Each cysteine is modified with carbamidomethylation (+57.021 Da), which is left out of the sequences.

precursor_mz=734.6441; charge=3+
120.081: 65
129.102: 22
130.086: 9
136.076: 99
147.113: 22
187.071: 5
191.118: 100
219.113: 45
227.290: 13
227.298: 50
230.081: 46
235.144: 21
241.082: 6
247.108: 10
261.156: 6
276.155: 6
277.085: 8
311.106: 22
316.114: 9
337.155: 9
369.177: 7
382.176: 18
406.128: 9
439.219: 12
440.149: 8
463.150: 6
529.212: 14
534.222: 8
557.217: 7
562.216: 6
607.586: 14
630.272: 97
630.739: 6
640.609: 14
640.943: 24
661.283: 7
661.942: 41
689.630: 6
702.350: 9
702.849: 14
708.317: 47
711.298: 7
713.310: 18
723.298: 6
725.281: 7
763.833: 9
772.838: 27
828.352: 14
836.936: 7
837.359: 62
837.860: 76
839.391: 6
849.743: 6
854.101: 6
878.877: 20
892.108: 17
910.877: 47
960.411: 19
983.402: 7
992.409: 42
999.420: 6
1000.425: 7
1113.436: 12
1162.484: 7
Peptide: AFYM[Oxidation]EEGVPYCERDYEK (prob. 99%)
Elemental formula: C97H136N22O33S2
Theoretical neutral mass: 2200.9082 Da
Explained intensity: 76%
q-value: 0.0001
From protein: PDZ and LIM domain protein 7 (PDLIM7, Q9NR12)
Residues: 378-394
Neutral mass: 2200.910 Da
Explained peaks:
120.081 → immonium F
129.102 → y1-H2O
130.086 → y1-NH3
136.076 → immonium Y
147.113 → y1
187.071 → int. EG
191.118 → a2
219.113 → b2
276.155 → y2
277.085 → int. M[Oxidation]E
311.106 → int. YM[Oxidation]
316.114 → int. EEG
382.176 → b3
406.128 → int. M[Oxidation]EE
439.219 → y3
440.149 → int. YM[Oxidation]E
463.150 → int. M[Oxidation]EEG
529.212 → b4
607.586 → y14(3+)
630.272 → y9(2+)
661.942 → y15(3+)
708.317 → y11(2+)
713.310 → parent-CH4SO(3+)
723.298 → b6-CH4SO
763.833 → y12-H2O(2+)
772.838 → y12(2+)
828.352 → y13-H2O(2+)
837.359 → y13(2+)
837.860 → y13(2+) 13C
839.391 → y6
878.877 → y14-CH4SO(2+)
910.877 → y14(2+)
960.411 → y15-CH4SO(2+)
983.402 → y15-H2O(2+)
992.409 → y15(2+)
999.420 → y7
1000.425 → y7 13C
1162.484 → y8

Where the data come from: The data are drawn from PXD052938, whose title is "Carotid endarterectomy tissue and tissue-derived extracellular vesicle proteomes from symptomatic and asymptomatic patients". The sample was taken from Homo sapiens. The proteins were cleaved with trypsin. The fragmentation method was HCD, and the measurements were made on Orbitrap Exploris 480.